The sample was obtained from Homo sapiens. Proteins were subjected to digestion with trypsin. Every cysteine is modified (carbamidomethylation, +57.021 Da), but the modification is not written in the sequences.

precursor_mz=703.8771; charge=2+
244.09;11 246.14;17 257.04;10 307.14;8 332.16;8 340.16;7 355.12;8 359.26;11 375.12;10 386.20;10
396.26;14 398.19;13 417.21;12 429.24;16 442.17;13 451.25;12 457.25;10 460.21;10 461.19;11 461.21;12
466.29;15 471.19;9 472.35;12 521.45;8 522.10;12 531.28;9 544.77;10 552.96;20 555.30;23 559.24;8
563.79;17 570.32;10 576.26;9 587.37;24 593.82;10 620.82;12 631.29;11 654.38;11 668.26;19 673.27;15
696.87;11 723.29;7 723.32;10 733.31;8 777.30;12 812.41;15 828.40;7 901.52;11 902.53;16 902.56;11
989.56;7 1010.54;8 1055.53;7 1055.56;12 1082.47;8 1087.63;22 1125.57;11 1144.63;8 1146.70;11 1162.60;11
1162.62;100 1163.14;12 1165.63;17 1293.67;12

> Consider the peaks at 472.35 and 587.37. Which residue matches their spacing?
Subtraction gives 115.02, which matches the residue mass of aspartate (D) (115.03).

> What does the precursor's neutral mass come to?
1405.740 Da, i.e. (m/z − 1.00728) × 2.

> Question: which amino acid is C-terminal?
K, lysine.

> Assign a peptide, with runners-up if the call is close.
  IMSSSTNVDLLVK | near certain, 99%

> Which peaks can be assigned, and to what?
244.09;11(?) 246.14;17(?) 257.04;10(?) 307.14;8(?) 332.16;8(b3+) 340.16;7(?) 355.12;8(?) 359.26;11(y3+) 375.12;10(?) 386.20;10(?)
396.26;14(?) 398.19;13(?) 417.21;12(?) 429.24;16(?) 442.17;13(?) 451.25;12(?) 457.25;10(?) 460.21;10(?) 461.19;11(?) 461.21;12(?)
466.29;15(?) 471.19;9(?) 472.35;12(y4+) 521.45;8(?) 522.10;12(?) 531.28;9(?) 544.77;10(?) 552.96;20(?) 555.30;23(?) 559.24;8(?)
563.79;17(?) 570.32;10(?) 576.26;9(?) 587.37;24(y5+) 593.82;10(?) 620.82;12(?) 631.29;11(?) 654.38;11(?) 668.26;19(?) 673.27;15(?)
696.87;11(?) 723.29;7(?) 723.32;10(?) 733.31;8(?) 777.30;12(?) 812.41;15(?) 828.40;7(?) 901.52;11(y8+) 902.53;16(?) 902.56;11(?)
989.56;7(?) 1010.54;8(?) 1055.53;7(?) 1055.56;12(?) 1082.47;8(?) 1087.63;22(?) 1125.57;11(?) 1144.63;8(?) 1146.70;11(?) 1162.60;11(?)
1162.62;100(y11+) 1163.14;12(?) 1165.63;17(?) 1293.67;12(y12+)

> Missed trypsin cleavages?
There are none.